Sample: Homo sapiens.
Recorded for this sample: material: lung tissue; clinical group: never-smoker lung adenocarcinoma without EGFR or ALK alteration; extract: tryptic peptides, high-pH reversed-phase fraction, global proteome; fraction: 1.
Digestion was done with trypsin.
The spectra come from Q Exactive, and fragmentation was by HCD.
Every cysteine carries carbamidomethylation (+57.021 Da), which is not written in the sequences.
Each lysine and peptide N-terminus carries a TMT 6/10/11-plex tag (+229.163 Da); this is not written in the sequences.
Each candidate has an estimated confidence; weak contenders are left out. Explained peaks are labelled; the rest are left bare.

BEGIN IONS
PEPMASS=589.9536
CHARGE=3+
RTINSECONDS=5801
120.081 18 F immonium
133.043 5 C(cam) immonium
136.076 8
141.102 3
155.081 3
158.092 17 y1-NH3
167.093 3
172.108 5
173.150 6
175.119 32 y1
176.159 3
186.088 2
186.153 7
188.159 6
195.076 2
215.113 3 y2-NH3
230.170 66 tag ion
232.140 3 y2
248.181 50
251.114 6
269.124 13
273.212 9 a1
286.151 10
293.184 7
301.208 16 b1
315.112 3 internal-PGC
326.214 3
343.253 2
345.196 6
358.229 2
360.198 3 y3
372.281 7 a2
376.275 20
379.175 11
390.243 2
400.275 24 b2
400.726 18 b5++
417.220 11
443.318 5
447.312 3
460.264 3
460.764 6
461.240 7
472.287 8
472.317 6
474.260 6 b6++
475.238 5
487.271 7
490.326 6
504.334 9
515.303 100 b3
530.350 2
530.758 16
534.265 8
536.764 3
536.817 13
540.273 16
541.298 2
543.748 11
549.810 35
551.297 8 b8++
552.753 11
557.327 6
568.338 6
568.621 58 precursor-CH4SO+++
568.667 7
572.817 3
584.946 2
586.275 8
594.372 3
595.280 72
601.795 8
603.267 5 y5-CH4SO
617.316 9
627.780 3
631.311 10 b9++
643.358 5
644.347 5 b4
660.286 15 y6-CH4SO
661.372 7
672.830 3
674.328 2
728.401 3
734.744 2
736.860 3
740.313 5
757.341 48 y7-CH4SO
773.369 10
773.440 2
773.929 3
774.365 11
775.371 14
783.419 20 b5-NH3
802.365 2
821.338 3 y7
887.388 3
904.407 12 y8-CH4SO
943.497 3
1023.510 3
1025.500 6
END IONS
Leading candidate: AVDERFPGCM[Oxidation]QGR - high
PTMs: oxidation on M10; Formula: C70[13C]4H119N22[15N]O23S2; Precursor error: -0.3 ppm; Bond coverage: 11 of 12; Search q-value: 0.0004; Protein match: Phosphoenolpyruvate carboxykinase [GTP], mitochondrial (PCK2, Q16822); Location: 143-155